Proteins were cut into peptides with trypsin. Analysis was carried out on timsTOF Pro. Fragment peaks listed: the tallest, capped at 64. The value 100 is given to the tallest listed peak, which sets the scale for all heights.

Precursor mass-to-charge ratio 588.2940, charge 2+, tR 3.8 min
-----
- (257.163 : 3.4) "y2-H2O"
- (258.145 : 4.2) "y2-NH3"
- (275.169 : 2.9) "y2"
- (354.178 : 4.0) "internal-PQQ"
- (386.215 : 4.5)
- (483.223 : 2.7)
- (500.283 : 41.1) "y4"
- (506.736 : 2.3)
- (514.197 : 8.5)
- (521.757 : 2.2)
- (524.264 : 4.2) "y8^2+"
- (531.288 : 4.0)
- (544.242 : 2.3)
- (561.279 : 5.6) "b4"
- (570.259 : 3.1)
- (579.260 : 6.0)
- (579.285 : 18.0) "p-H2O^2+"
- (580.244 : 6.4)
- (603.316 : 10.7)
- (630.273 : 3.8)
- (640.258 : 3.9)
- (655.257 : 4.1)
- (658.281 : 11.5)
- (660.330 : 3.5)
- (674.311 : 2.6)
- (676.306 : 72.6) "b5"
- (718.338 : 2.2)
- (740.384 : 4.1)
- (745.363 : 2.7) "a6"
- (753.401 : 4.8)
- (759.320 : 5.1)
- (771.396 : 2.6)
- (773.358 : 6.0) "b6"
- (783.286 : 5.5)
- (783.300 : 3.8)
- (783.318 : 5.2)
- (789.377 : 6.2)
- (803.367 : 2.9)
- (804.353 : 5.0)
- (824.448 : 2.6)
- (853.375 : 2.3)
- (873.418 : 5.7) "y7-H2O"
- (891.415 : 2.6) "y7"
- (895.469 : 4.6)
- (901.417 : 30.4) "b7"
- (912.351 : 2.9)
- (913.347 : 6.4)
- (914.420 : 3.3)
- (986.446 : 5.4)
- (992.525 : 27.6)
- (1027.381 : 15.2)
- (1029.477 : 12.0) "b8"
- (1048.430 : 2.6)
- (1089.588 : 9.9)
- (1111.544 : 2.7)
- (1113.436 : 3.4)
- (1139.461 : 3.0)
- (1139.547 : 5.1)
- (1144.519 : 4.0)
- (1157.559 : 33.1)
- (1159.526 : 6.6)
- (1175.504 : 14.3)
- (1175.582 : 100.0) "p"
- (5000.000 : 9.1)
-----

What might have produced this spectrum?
{"QRFEDPQQK": "firm, 99%"}

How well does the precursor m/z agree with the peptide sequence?
+0.3 ppm, based on a calculated m/z of 588.2938.